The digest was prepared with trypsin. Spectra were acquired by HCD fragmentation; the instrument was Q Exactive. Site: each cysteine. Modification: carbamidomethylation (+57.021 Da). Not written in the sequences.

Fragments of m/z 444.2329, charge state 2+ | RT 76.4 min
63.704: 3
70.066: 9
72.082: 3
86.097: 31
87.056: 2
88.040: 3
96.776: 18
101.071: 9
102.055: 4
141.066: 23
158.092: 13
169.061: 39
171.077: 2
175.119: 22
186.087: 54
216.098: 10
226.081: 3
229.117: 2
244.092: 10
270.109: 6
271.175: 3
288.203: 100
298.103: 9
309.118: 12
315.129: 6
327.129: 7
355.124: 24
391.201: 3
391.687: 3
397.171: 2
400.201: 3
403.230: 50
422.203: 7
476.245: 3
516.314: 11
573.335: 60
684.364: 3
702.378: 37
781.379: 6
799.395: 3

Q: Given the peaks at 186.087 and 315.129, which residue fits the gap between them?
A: The residue mass of glutamate (E) is 129.043, which matches the gap of 129.042.

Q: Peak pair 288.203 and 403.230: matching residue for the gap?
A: Difference 115.027, in line with aspartate (D) (residue mass 115.027).

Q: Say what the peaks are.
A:
y(1) 175.119
y(2) 288.203
y(3) 403.230
y(4) 516.314
y(5) 573.335
y(6) 702.378
b(2) 186.087
b(3) 315.129
y(2)-NH3 271.175
y(6)-H2O 684.364
y(7)-NH3 799.395
y(7)-NH3²⁺ 400.201
b(2)-NH3 169.061
b(3)-NH3 298.103
b(4)-NH3 355.124
a(2) 158.092
int NE-CO 216.098
int NE-H2O 226.081
int ID 229.117
int NE 244.092
imm. L/I 86.097
imm. N 87.056
imm. D 88.040
imm. E 102.055

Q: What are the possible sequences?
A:
- ANEGIDLR (0.99)

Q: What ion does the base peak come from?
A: The peak at m/z 288.203 is assigned to y(2), which represents the last 2 residues (LR), charge 1+.

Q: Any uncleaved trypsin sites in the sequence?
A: None.